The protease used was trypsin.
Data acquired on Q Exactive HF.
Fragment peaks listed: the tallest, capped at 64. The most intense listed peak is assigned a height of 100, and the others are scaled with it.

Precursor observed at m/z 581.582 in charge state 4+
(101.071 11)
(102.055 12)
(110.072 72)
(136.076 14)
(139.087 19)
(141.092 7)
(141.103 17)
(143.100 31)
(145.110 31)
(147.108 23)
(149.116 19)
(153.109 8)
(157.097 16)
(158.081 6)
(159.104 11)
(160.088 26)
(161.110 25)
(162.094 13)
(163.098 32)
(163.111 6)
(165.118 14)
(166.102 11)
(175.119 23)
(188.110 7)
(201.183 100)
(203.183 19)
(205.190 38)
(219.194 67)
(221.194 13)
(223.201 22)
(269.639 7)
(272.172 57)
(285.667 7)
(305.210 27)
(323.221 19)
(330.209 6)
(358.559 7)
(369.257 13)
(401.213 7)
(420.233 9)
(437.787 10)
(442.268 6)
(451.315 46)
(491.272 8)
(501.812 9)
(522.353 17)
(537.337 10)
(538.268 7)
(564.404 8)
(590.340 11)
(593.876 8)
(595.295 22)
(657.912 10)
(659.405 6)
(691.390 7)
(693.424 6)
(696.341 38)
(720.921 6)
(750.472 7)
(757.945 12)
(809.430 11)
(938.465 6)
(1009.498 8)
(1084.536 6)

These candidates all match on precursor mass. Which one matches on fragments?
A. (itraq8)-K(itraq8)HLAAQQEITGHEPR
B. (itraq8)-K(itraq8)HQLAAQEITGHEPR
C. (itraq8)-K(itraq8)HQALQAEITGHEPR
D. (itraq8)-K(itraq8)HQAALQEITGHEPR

C

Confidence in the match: almost certain, 99%
Labelled peaks: 101.071: imm. Q | 102.055: imm. E | 110.072: imm. H | 175.119: y1 | 269.639: y4++ | 272.172: y2 | 305.210: cleaved tag | 358.559: b4+++ | 369.257: b1++ | 401.213: y3 | 437.787: b2++ | 501.812: b3++ | 537.337: b4++ | 538.268: y4 | 593.876: b5++ | 595.295: y5 | 657.912: b6++ | 693.424: b7++ | 696.341: y6 | 757.945: b8++ | 809.430: y7 | 938.465: y8 | 1009.498: y9